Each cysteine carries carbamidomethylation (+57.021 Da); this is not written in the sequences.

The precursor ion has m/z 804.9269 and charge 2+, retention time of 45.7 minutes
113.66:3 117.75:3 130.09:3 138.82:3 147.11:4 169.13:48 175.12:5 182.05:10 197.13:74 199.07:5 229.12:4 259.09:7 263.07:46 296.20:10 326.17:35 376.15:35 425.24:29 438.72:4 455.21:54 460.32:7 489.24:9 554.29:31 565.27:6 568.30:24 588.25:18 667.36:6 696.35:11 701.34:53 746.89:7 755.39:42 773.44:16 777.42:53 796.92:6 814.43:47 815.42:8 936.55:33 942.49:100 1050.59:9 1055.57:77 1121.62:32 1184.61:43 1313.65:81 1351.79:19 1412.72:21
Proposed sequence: VPVEEIQIIHM[+15.9949]ER
Confidence: secure
Other candidates: -
PTMs: oxidation on M11 | Molecular formula: C70H117N19O22S | Monoisotopic mass: 1607.8341 Da | Cleavages seen: 10 of 12 | Protein match: Protein DDI1 homolog 1 (DDI1, Q8WTU0) | Taxon: Homo sapiens
Peak identities:
113.66 3 unknown
117.75 3 unknown
130.09 3 unknown
138.82 3 unknown
147.11 4 unknown
169.13 48 a(2)
175.12 5 y(1)
182.05 10 unknown
197.13 74 b(2)
199.07 5 unknown
229.12 4 internal VE
259.09 7 internal EE
263.07 46 unknown
296.20 10 b(3)
326.17 35 internal PVE
376.15 35 unknown
425.24 29 b(4)
438.72 4 unknown
455.21 54 internal PVEE
460.32 7 unknown
489.24 9 unknown
554.29 31 b(5)
565.27 6 unknown
568.30 24 internal PVEEI
588.25 18 y(4)
667.36 6 b(6)
696.35 11 internal PVEEIQ
701.34 53 y(5)
746.89 7 unknown
755.39 42 y(12)²⁺
773.44 16 unknown
777.42 53 b(7)-H2O
796.92 6 unknown
814.43 47 y(6)
815.42 8 unknown
936.55 33 unknown
942.49 100 y(7)
1050.59 9 unknown
1055.57 77 y(8)
1121.62 32 unknown
1184.61 43 y(9)
1313.65 81 y(10)
1351.79 19 unknown
1412.72 21 y(11)
Likely interfering peptide: DM[+15.9949]LLANPHELSLLK (2+, m/z 805.43): y(1) (147.11), b(2) (263.07), b(3) (376.15), y(4) (460.32), b(4) (489.24), y(8) (936.55), y(9) (1050.59)

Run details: Sample origin: Homo sapiens. For digestion, trypsin was used. Ions fragmented via HCD.